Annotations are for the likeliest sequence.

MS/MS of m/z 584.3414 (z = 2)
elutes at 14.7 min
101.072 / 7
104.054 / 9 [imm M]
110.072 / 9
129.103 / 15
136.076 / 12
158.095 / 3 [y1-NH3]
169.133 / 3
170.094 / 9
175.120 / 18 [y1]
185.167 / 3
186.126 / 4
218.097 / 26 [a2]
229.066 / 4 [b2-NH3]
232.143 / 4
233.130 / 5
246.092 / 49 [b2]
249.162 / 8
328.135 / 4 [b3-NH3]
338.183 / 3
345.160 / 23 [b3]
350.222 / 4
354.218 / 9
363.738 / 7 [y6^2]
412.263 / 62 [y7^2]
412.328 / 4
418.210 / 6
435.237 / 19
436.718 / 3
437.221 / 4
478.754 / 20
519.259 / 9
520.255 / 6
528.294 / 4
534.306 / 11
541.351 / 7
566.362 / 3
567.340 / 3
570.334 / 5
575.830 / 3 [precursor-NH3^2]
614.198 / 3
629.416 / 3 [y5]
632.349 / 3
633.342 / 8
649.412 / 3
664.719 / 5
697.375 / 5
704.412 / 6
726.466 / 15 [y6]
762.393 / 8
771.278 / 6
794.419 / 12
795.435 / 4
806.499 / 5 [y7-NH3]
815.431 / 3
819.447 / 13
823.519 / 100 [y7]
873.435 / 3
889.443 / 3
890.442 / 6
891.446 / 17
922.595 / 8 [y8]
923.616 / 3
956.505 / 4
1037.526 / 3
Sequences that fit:
1. NMVPPVKINR | confident, 99%
Theoretical neutral mass: 1166.6594 Da; Precursor mass error: +7.6 ppm; Source protein: Uncharacterized protein (DEACI_2594, A0A8S0VXH8); Residues: 15-24; Residues the ladder does not order: N1-M2, V6-N9

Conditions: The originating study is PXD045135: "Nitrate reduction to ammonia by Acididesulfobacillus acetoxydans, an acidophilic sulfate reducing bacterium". organism=Acididesulfobacillus acetoxydans. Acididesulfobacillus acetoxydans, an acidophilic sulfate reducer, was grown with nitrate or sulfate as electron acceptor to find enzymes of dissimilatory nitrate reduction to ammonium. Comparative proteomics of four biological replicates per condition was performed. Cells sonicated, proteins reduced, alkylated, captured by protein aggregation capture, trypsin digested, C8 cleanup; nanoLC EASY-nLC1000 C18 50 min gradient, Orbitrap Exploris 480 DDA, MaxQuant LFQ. Conditions of this sample: strain: DSM 29876; material: cells; medium: anoxic basal medium with glycerol and yeast extract; time: mid-exponential phase; treatment: sulfate as electron acceptor (20 mM sulfate). The protein sample was treated with trypsin for digestion. The spectra come from Orbitrap Exploris 480, and fragmentation was by HCD.